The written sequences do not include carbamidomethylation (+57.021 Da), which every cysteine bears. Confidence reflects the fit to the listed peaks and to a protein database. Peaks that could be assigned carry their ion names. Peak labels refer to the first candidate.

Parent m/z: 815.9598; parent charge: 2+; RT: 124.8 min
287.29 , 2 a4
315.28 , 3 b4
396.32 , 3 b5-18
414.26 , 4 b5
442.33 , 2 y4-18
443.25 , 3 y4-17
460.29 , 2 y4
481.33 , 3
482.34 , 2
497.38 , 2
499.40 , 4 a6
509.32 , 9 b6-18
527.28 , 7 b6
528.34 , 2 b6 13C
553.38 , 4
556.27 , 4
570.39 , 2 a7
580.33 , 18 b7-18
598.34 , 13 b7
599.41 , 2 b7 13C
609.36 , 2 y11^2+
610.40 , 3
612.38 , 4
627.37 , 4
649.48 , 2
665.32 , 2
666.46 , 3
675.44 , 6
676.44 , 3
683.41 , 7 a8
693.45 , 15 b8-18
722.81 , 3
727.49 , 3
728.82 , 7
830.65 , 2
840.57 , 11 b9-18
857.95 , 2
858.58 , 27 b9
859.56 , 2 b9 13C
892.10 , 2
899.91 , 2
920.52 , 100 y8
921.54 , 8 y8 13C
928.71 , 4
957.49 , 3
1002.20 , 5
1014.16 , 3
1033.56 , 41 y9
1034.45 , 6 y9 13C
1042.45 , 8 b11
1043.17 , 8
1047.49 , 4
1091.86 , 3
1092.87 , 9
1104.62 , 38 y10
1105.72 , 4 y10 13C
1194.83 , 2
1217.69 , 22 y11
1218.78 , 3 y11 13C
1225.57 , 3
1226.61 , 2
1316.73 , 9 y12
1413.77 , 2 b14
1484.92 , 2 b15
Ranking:
- TGGVVLALFPSEELAK (prob. 99%)
PTMs: none; Formula: C75H123N17O23; Intensity explained: 78%; Bond coverage: 10 of 15; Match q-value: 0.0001; Protein match: Glyoxalase (B9G79_01415, A0A1Z3N4B4); Location: 43-58; Species: Bdellovibrio bacteriovorus; Residues whose order the peaks leave open: T1-V4, P10-S11, E13-L14

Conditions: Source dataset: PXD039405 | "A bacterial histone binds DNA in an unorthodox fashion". Enzyme used for proteolysis: trypsin. Peptide fragmentation: CID. Expect fragment mass errors of up to 0.5 m/z.